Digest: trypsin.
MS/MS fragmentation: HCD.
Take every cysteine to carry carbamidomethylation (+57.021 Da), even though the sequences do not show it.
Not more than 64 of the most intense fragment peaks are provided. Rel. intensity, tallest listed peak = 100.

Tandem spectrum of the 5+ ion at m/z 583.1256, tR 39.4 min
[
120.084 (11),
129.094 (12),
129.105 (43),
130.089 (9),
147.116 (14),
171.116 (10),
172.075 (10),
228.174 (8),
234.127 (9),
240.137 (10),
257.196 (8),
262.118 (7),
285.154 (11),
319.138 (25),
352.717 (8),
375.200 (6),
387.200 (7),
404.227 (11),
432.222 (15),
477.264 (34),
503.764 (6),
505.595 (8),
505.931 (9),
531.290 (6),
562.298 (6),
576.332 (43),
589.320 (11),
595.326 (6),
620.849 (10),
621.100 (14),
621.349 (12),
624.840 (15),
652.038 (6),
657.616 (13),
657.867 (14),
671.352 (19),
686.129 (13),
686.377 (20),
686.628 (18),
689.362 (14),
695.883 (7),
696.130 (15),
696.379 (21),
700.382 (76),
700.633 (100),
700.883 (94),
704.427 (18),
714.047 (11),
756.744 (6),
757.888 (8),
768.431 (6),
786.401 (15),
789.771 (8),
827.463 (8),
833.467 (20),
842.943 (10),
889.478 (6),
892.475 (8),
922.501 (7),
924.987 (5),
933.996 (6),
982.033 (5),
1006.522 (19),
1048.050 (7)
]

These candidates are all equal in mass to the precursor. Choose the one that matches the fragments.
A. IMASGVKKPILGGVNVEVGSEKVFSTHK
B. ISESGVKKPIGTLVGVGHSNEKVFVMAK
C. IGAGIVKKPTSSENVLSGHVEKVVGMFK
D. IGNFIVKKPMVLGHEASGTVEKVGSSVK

Candidate D, IGNFIVKKPMVLGHEASGTVEKVGSSVK. Count of matched b and y ions: 3 for A, 3 for B, 3 for C and 25 for D.

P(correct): 99%
Ion assignments:
285.154	b3
319.138	int GNF
352.717	y7(2+)
375.200	int NFI
404.227	a4
432.222	b4
477.264	y5
505.595	y15(3+)
505.931	y15(3+)+i
562.298	y17(3+)
576.332	y6
589.320	y12(2+)
595.326	y18(3+)
624.840	y13(2+)
671.352	y20(3+)
689.362	y14(2+)
704.427	y7
714.047	y21(3+)
756.744	y22(3+)
757.888	y15(2+)
786.401	y16(2+)
789.771	y23(3+)
827.463	y24(3+)
833.467	y8
842.943	y17(2+)
889.478	b26(3+)
892.475	y18(2+)
922.501	b27(3+)
1006.522	y20(2+)